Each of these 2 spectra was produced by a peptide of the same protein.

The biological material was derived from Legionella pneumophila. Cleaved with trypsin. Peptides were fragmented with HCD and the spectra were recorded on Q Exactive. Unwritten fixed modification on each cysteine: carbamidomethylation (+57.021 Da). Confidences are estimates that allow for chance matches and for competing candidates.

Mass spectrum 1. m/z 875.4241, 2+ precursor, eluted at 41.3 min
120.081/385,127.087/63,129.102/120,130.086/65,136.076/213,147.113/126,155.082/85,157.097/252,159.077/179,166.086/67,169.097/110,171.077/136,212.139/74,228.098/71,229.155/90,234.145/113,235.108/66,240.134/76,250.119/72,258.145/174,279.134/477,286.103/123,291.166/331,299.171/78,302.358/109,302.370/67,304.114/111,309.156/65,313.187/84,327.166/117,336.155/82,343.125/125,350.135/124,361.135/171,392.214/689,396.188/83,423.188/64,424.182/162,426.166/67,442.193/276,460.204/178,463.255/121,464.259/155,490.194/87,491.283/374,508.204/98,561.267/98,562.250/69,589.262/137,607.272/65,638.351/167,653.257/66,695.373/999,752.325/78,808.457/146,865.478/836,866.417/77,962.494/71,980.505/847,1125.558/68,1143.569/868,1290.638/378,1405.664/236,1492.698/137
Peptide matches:
* VGTSDFYDGIGFVTGSK: 99%
Peaks accounted for:
147.113	y1
234.145	y2
291.166	y3
392.214	y4
491.283	y5
638.351	y6
695.373	y7
808.457	y8
865.478	y9
980.505	y10
1143.569	y11
1290.638	y12
1405.664	y13
1492.698	y14
157.097	b2
258.145	b3
460.204	b5
607.272	b6
130.086	y1-NH3
962.494	y10-H2O
1125.558	y11-H2O
240.134	b3-H2O
327.166	b4-H2O
442.193	b5-H2O
589.262	b6-H2O
752.325	b7-H2O
129.102	a2
866.417	precursor-H2O 2+
159.077	internal GT
286.103	internal TSD-H2O
304.114	internal TSD
350.135	internal SDF
361.135	internal GTSD
426.166	internal DFY
120.081	imm(F)
136.076	imm(Y)

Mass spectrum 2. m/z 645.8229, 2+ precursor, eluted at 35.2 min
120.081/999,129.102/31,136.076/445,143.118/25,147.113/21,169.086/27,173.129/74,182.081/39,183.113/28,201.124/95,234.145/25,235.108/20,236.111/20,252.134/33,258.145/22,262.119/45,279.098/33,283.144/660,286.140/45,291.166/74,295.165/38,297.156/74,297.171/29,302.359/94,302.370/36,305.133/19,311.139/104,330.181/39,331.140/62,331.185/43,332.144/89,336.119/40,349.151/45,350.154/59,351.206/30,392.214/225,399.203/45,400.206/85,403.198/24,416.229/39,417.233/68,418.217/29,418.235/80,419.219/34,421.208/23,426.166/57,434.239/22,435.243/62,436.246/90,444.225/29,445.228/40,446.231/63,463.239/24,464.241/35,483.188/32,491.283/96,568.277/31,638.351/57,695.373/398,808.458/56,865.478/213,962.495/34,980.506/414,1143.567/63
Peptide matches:
* FYDGIGFVTGSK: 99%
Peaks accounted for:
147.113	y1
234.145	y2
291.166	y3
392.214	y4
491.283	y5
638.351	y6
695.373	y7
808.458	y8
865.478	y9
980.506	y10
1143.567	y11
311.139	b2
426.166	b3
483.188	b4
129.102	y1-H2O
962.495	y10-H2O
283.144	a2
173.129	internal VT-CO
183.113	internal VT-H2O
201.124	internal VT
258.145	internal VTG
279.098	internal YD
286.140	internal DGI
336.119	internal YDG
120.081	imm(F)
136.076	imm(Y)

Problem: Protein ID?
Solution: Major outer membrane protein (lpg2961, Q5ZRC1).

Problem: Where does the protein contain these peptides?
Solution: VGTSDFYDGIGFVTGSK (206-222), FYDGIGFVTGSK (211-222).

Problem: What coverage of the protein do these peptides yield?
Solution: covered=17; length=288 residues; coverage=6%